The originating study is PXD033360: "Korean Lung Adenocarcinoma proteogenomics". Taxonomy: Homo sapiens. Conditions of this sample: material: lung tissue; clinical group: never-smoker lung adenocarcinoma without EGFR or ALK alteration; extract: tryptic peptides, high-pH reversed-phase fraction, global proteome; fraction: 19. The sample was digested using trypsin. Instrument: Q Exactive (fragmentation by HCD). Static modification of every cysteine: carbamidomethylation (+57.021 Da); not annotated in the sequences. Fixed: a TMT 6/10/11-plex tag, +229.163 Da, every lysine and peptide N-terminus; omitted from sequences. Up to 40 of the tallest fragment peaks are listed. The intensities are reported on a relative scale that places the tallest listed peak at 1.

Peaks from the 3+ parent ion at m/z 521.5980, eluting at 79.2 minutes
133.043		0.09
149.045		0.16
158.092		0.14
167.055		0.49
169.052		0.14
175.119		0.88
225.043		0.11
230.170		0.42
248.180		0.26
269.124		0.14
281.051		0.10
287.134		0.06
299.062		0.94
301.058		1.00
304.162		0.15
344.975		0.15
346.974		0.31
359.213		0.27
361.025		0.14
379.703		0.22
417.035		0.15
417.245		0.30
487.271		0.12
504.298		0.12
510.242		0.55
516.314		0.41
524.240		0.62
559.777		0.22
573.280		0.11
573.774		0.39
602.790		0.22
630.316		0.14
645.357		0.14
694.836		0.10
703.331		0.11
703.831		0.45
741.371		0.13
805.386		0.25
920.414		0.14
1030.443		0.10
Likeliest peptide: EQRDCEVIER (99%)
Elemental formula: C60[13C]4H108N19[15N]O23S
Mass error: +0.0 ppm
Bonds covered: 9 of 9
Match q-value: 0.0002
Taxon: Homo sapiens
Order taken from the database: none
Ions assigned:
Imm-C(cam): 133.043
y1-NH3: 158.092
y1: 175.119
tag ion: 230.170
y2-NH3: 287.134
y2: 304.162
b1: 359.213
b4++: 379.703
y3: 417.245
b2: 487.271
y4: 516.314
b6++: 524.240
b7++: 573.774
y9++: 602.790
b8++: 630.316
y5: 645.357
b9++: 694.836
b4-NH3: 741.371
y6: 805.386
y7: 920.414
b6-NH3: 1030.443